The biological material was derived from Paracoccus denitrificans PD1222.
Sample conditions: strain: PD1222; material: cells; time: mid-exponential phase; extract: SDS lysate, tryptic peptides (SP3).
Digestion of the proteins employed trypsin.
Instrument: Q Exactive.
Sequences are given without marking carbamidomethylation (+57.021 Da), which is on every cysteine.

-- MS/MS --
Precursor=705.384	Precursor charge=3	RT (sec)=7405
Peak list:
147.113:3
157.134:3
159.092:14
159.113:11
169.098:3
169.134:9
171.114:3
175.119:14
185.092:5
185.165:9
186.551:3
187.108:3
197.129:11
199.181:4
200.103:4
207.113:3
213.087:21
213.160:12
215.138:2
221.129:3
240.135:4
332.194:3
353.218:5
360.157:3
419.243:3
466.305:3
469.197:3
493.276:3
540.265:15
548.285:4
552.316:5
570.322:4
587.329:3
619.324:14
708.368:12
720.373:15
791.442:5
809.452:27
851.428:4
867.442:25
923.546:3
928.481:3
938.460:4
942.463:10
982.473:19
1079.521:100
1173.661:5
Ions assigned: y9 (1079.521); b9 (809.452); y7 (867.442); internal PD (213.087); y8 (982.473); y9++ (540.265); y6 (720.373); y5 (619.324); y1 (175.119); b2 (213.160); a2 (185.165); internal PD-CO (185.092); internal PAAL (353.218); b9-H2O (791.442); b6-H2O (552.316); b6 (570.322); internal PAA (240.135); y4 (548.285); internal AQ (200.103); y3 (419.243); internal PDF (360.157); internal PAALL (466.305); internal VA (171.114); internal PA (169.098)
Likeliest peptide: IVAQGTPAALLPDFTAEMIR
Match probability: 99%
Lower-ranked matches: none close
Formula: C95H156N24O28S
Monoisotopic mass: 2113.1242 Da
Backbone bonds with an ion: 11 of 19
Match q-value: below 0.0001
Organism: Paracoccus denitrificans
Order not fixed by the main ion series: I1-V2, A3-T6, P7-A9, M18-I19